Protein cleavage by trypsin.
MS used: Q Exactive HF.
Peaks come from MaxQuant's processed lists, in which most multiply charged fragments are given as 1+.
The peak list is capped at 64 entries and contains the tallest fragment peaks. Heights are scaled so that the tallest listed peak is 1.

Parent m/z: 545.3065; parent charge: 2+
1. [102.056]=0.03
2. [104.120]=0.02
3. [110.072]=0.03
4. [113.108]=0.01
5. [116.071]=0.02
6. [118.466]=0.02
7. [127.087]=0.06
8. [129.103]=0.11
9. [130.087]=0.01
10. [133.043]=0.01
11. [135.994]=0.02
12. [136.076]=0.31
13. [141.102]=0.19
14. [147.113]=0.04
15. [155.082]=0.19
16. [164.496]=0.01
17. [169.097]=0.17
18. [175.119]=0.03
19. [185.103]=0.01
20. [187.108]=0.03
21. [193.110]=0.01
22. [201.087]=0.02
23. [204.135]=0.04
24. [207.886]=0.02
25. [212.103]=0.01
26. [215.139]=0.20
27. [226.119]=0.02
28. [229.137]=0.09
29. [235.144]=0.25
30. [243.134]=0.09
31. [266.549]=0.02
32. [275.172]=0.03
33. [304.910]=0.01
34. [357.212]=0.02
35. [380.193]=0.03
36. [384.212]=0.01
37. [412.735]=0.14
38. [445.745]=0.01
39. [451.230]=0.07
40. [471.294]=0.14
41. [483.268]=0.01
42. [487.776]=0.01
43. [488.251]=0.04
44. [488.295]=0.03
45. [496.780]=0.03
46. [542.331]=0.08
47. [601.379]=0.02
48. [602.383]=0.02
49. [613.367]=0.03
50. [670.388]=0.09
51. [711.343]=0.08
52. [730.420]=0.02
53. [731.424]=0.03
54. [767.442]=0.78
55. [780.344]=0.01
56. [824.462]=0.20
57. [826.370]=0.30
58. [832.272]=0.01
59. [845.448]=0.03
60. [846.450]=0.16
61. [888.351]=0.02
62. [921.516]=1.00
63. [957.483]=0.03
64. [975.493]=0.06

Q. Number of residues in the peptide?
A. 13 residues long.

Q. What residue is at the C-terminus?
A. It is lysine (K).

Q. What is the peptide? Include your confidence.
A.
1. PAPGPGAAPVAGK [0.99]

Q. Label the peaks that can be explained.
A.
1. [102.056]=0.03 [none]
2. [104.120]=0.02 [none]
3. [110.072]=0.03 [none]
4. [113.108]=0.01 [none]
5. [116.071]=0.02 [none]
6. [118.466]=0.02 [none]
7. [127.087]=0.06 [internal PG-CO]
8. [129.103]=0.11 [y1-H2O]
9. [130.087]=0.01 [y1-NH3]
10. [133.043]=0.01 [none]
11. [135.994]=0.02 [none]
12. [136.076]=0.31 [none]
13. [141.102]=0.19 [a2]
14. [147.113]=0.04 [y1]
15. [155.082]=0.19 [internal PG]
16. [164.496]=0.01 [none]
17. [169.097]=0.17 [b2]
18. [175.119]=0.03 [none]
19. [185.103]=0.01 [none]
20. [187.108]=0.03 [y2-NH3]
21. [193.110]=0.01 [none]
22. [201.087]=0.02 [none]
23. [204.135]=0.04 [y2]
24. [207.886]=0.02 [none]
25. [212.103]=0.01 [internal GPG]
26. [215.139]=0.20 [none]
27. [226.119]=0.02 [internal APG]
28. [229.137]=0.09 [none]
29. [235.144]=0.25 [none]
30. [243.134]=0.09 [none]
31. [266.549]=0.02 [none]
32. [275.172]=0.03 [y3]
33. [304.910]=0.01 [none]
34. [357.212]=0.02 [y4-NH3]
35. [380.193]=0.03 [internal PGPGA]
36. [384.212]=0.01 [none]
37. [412.735]=0.14 [y10^2]
38. [445.745]=0.01 [none]
39. [451.230]=0.07 [internal PGPGAA]
40. [471.294]=0.14 [y5]
41. [483.268]=0.01 [none]
42. [487.776]=0.01 [none]
43. [488.251]=0.04 [none]
44. [488.295]=0.03 [none]
45. [496.780]=0.03 [y12^2]
46. [542.331]=0.08 [y6]
47. [601.379]=0.02 [none]
48. [602.383]=0.02 [none]
49. [613.367]=0.03 [y7]
50. [670.388]=0.09 [y8]
51. [711.343]=0.08 [none]
52. [730.420]=0.02 [none]
53. [731.424]=0.03 [none]
54. [767.442]=0.78 [y9]
55. [780.344]=0.01 [none]
56. [824.462]=0.20 [y10]
57. [826.370]=0.30 [none]
58. [832.272]=0.01 [none]
59. [845.448]=0.03 [none]
60. [846.450]=0.16 [none]
61. [888.351]=0.02 [none]
62. [921.516]=1.00 [y11]
63. [957.483]=0.03 [none]
64. [975.493]=0.06 [none]